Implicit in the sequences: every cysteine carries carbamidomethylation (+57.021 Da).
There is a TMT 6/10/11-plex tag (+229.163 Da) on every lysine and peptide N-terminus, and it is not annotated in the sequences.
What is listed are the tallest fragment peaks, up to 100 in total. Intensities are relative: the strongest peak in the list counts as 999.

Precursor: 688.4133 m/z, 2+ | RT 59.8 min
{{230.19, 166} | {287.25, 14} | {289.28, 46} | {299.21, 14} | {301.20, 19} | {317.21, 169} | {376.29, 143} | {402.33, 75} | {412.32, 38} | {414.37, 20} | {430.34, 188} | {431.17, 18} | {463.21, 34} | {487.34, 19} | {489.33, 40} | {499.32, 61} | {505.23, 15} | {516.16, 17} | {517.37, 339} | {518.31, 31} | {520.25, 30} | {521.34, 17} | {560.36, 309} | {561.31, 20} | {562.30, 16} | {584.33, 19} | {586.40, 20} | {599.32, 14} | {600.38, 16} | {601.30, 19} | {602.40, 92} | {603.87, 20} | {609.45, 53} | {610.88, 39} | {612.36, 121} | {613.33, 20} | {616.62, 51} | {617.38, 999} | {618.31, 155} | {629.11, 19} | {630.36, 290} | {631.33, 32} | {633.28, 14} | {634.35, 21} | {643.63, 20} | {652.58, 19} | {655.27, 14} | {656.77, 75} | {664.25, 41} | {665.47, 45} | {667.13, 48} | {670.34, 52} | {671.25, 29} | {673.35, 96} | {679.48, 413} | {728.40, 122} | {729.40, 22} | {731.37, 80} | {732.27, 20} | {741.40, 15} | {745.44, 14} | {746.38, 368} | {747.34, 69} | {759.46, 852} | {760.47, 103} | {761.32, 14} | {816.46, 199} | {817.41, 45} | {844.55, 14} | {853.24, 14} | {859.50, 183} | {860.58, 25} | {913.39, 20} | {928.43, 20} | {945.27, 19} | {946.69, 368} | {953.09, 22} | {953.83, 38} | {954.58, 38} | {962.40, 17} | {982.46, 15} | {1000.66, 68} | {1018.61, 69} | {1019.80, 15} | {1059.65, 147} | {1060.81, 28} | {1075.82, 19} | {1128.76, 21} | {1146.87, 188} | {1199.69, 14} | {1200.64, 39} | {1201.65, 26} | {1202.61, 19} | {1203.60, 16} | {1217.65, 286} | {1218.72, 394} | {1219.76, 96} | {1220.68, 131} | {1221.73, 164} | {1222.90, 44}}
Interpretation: SLSIEGPSK (0.99)
Elemental formula: C55[13C]8H108N12[15N]2O19 | Precursor mass error: -0.3 ppm | Matched intensity: 68% | Bond coverage: 8 of 8 | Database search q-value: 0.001 | Specificity: one end was not made by the enzyme | Residues the ladder does not order: none
Fragment ions: 289.28: a_1, 317.21: b_1, 376.29: y_1, 402.33: a_2, 412.32: b_2-H2O, 430.34: b_2, 431.17: b_2 isotope, 463.21: y_2, 489.33: a_3, 499.32: b_3-H2O, 517.37: b_3, 518.31: b_3 isotope, 560.36: y_3, 561.31: y_3 isotope, 602.40: a_4, 612.36: b_4-H2O, 613.33: b_4-H2O isotope, 617.38: y_4, 618.31: y_4 isotope, 630.36: b_4, 631.33: b_4 isotope, 679.48: parent-H2O++, 728.40: y_5-H2O, 746.38: y_5, 747.34: y_5 isotope, 759.46: b_5, 760.47: b_5 isotope, 816.46: b_6, 817.41: b_6 isotope, 859.50: y_6, 860.58: y_6 isotope, 913.39: b_7, 946.69: y_7, 1000.66: b_8, 1059.65: y_8, 1060.81: y_8 isotope

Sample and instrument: Sample from Homo sapiens. BALF supernatant filtered, concentrated, albumin/IgG depleted, acetone precipitated, FASP trypsin digestion, TMT 10-plex labelling, pooled, C18 StageTip high-pH fractionation (10 fractions); nanoLC C18, Orbitrap Fusion Lumos, positive DDA SPS-MS3. The sample: material: bronchoalveolar lavage fluid supernatant; mixed groups: active TB pretreatment and end of treatment in one TMT set; extract: albumin and IgG depleted, C18 StageTip fractionated peptides; fraction: fraction 5. The enzyme used for digestion was trypsin. Precursors were fragmented using CID; instrument: Orbitrap Fusion Lumos. The fragment scans are low resolution (about ±0.5 m/z).